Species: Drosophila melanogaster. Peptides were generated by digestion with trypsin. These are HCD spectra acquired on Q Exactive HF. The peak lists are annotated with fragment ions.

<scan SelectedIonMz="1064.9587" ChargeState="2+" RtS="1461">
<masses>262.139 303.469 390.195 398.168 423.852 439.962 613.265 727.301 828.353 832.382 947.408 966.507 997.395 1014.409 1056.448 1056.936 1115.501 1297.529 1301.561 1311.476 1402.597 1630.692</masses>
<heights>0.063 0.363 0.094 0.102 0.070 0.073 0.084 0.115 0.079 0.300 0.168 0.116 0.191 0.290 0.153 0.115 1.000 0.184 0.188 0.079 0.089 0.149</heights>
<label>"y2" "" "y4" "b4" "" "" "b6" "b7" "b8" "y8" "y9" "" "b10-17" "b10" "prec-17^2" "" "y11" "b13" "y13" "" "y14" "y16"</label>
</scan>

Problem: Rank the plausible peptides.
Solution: PGDQTNNTGEPADGQQEGADK [very strong, 99%]